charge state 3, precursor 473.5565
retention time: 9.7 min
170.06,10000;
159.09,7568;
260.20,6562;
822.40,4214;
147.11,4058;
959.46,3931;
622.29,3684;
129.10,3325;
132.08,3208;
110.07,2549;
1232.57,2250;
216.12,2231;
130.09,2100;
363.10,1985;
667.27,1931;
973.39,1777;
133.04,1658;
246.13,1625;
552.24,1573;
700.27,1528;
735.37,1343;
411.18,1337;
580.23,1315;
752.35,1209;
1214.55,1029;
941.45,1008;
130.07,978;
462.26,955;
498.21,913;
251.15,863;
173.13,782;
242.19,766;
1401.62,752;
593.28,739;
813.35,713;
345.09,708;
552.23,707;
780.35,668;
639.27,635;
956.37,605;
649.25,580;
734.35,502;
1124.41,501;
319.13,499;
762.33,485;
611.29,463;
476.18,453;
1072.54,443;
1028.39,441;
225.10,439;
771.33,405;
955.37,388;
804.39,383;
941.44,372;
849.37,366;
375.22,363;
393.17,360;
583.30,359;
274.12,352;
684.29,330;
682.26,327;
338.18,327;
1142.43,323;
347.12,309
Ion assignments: 147.11 [y(1) +K] | 260.20 [y(2) +L] | 375.22 [y(3) +D] | 462.26 [y(4) +S] | 622.29 [y(5) +C(+57.02)] | 735.37 [y(6) +I] | 822.40 [y(7) +S] | 959.46 [y(8) +H] | 1072.54 [y(9) +L] | 1232.57 [y(10) +C(+57.02)] | 347.12 [b(2) +WC(+57.02)] | 684.29 [b(5) +LHS] | 580.23 [b(9)²⁺] | 129.10 [y(1)-H2O] | 130.09 [y(1)-NH3] | 242.19 [y(2)-H2O] | 804.39 [y(7)-H2O] | 941.45 [y(8)-H2O] | 1214.55 [y(10)-H2O] | 225.10 [int. HS] | 246.13 [int. C(+57.02)L-CO] | 251.15 [int. LH] | 274.12 [int. C(+57.02)L] | 338.18 [int. LHS] | 345.09 [int. C(+57.02)SD-H2O] | 363.10 [int. C(+57.02)SD] | 411.18 [int. C(+57.02)LH] | 476.18 [int. IC(+57.02)SD] | 498.21 [int. C(+57.02)LHS] | 110.07 [imm H] | 133.04 [imm C(cam)] | 159.09 [imm W]
Suggested sequence: WC(+57.02)LHSIC(+57.02)SDLK
Confidence: confident, 99%
Mass error: -0.4 ppm
Cleavages seen: 10 of 10
Order not fixed by the main ion series: none

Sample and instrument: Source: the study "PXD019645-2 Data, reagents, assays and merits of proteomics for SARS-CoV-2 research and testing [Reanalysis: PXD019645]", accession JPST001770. The digest was prepared with trypsin. Instrument for these spectra: Orbitrap Fusion Lumos.